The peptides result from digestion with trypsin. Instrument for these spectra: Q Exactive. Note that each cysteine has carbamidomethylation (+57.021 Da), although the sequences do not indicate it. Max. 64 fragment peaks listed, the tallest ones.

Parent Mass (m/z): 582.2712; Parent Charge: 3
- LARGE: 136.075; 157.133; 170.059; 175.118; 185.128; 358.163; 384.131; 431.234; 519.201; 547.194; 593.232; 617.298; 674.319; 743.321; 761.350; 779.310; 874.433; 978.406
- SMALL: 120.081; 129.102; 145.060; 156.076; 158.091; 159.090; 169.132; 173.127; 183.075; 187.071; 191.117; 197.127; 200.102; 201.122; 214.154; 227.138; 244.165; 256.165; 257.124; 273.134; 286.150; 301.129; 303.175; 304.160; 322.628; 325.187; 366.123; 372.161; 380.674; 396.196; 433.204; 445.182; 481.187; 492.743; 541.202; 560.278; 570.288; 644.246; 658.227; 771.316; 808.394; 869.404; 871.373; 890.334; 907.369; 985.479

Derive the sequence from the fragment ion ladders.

Precursor neutral mass is 1743.792 Da (m/z 582.2712, charge state 3+).

Start at 19.018 (water plus a proton) and follow the y series from the C-terminus:
y1 175.118: +156.100 = R
y2 303.175: +128.057 = Q
y3 431.234: +128.059 = Q
y4 560.278: +129.044 = E
y5 617.298: +57.020 = G
y6 674.319: +57.021 = G
y7 761.350: +87.031 = S
y8 874.433: +113.083 = L/I
Subtract the last y ion from the whole peptide (MH+): 870.37 = a gap (residues unknown)

Take a proton (1.007) as the start and read the b series from the N-terminus:
b ion 384.131: +383.124 = a gap (residues unknown)
b ion 547.194: +163.063 = Y
b ion 644.246: +97.052 = P
b ion 743.321: +99.075 = V
b ion 871.373: +128.052 = Q

Result: {383.124}YPVQLSGGEQQR, incomplete where a mass is shown. L = Leu or Ile.

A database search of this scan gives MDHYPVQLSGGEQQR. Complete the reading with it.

Gap 383.124 -> MDH (383.126)
The whole peptide comes to 1743.800 Da, against 1743.792 measured.

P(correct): 0.99
Explained peaks: 761.350 = y(7), 674.319 = y(6), 547.194 = b(4), 384.131 = b(3), 175.118 = y(1), 874.433 = y(8), 136.075 = Y immonium, 743.321 = b(6), 617.298 = y(5), 431.234 = y(3), 519.201 = a(4), 644.246 = b(5), 871.373 = b(7), 303.175 = y(2), 301.129 = HY internal, 322.628 = b(5)^2+, 169.132 = PV-CO internal, 286.150 = y(2)-NH3, 197.127 = PV internal, 325.187 = PVQ internal, 366.123 = b(3)-H2O, 372.161 = b(6)^2+, 145.060 = SG internal, 173.127 = LS-CO internal, 158.091 = y(1)-NH3, 187.071 = GE internal, 201.122 = LS internal, 273.134 = HY-CO internal, 257.124 = QQ internal, 560.278 = y(4)